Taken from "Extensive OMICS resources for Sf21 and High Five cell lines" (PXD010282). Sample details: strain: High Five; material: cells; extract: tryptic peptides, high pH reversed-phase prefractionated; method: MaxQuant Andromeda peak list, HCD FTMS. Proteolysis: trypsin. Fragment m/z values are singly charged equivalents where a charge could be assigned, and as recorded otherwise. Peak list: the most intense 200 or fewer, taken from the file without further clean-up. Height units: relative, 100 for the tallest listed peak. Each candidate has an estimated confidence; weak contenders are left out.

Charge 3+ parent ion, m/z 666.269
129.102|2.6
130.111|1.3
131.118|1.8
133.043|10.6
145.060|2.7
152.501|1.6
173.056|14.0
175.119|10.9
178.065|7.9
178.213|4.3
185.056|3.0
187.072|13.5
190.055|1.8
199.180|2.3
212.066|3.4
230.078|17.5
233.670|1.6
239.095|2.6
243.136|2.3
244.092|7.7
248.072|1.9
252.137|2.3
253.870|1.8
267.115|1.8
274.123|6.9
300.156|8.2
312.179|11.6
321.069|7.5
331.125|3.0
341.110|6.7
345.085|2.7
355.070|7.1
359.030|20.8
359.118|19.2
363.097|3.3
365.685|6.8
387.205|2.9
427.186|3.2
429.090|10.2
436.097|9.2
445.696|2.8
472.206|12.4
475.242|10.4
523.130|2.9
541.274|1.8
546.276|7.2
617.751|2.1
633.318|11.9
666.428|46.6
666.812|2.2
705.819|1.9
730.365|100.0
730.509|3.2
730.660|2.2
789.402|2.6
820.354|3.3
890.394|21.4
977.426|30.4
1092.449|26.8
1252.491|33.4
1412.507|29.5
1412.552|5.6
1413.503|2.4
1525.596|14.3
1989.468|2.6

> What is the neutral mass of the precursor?
1995.785 Da = 3 × (m/z − 1.00728).

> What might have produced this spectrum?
{"DGGELLC[Carbamidomethyl]C[Carbamidomethyl]DSC[Carbamidomethyl]PSAYHR": "99%"}

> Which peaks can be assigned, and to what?
175.119 -> y1+, 312.179 -> y2+, 475.242 -> y3+, 546.276 -> y4+, 633.318 -> y5+, 730.365 -> y6+, 365.685 -> y6++, 890.394 -> y7+, 445.696 -> y7++, 977.426 -> y8+, 1092.449 -> y9+, 1252.491 -> y10+, 1412.507 -> y11+, 1525.596 -> y12+, 173.056 -> b2+, 230.078 -> b3+, 359.118 -> b4+, 472.206 -> b5+, 617.751 -> y10-H2O++, 212.066 -> b3-H2O+, 341.110 -> b4-H2O+, 145.060 -> a2+, 331.125 -> a4+, 187.072 -> internal-GE, 243.136 -> internal-EL, 244.092 -> internal-GGE, 248.072 -> internal-SC[Carbamidomethyl], 274.123 -> internal-LC[Carbamidomethyl], 300.156 -> internal-GEL, 321.069 -> internal-C[Carbamidomethyl]C[Carbamidomethyl], 345.085 -> internal-C[Carbamidomethyl]DS-H2O, 363.097 -> internal-C[Carbamidomethyl]DS, 387.205 -> internal-LLC[Carbamidomethyl], 436.097 -> internal-C[Carbamidomethyl]C[Carbamidomethyl]D, 523.130 -> internal-C[Carbamidomethyl]C[Carbamidomethyl]DS, 133.043 -> immonium C(cam), 1413.503 -> y11+ M+1

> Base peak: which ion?
m/z 730.365 is y6+: the last 6 residues (PSAYHR), charge 1+.

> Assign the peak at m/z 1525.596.
The signal at m/z 1525.596 is annotated y12+: the last 12 residues (LCCDSCPSAYHR), charge 1+.

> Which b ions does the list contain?
b2, b3, b4 and b5.

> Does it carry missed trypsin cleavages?
None were missed.